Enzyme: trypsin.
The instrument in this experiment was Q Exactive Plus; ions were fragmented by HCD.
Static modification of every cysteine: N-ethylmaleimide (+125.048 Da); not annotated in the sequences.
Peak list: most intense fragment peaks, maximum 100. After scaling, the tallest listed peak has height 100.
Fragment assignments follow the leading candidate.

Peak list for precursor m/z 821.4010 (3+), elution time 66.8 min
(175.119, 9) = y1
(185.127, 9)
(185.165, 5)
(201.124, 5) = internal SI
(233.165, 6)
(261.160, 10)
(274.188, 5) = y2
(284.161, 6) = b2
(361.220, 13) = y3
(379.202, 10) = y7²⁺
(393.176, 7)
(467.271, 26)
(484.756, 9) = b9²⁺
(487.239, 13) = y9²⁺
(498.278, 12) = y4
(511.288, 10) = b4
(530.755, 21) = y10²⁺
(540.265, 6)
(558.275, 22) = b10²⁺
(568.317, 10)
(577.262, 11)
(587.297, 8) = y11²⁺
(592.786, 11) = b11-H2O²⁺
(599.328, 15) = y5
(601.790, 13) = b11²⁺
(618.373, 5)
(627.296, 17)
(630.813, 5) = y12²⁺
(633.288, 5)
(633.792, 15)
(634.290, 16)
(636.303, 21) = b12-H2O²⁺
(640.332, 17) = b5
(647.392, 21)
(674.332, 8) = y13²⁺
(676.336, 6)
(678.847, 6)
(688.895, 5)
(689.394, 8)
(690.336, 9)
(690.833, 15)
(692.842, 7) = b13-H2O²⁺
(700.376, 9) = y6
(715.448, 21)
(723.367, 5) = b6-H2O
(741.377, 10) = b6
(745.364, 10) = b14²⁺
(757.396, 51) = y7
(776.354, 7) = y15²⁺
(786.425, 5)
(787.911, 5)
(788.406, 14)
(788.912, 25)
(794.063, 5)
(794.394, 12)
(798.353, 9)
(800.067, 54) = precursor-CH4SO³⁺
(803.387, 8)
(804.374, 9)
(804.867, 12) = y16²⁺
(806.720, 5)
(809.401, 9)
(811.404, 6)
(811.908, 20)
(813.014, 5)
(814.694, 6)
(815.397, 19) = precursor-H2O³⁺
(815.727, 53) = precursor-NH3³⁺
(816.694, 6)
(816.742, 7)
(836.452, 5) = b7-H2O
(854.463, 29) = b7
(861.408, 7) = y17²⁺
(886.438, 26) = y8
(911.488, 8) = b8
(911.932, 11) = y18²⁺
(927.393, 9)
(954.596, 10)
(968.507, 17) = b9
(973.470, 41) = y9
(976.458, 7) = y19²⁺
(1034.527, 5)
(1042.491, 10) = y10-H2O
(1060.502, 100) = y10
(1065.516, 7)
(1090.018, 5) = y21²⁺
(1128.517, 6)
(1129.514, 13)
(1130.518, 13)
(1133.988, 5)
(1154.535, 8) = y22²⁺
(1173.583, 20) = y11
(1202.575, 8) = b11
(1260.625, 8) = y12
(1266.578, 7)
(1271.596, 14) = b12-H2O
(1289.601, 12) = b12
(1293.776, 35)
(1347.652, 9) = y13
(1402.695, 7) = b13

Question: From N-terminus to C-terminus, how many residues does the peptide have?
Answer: Residue count: 23.

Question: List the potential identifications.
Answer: {"[Delta:H(2)C(2)]-KENLETLGGM[Oxidation]SSISSEGTTHSVR": 0.85}

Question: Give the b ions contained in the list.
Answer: b2, b4, b5, b6, b7, b8, b9, b10, b11, b12, b13 and b14.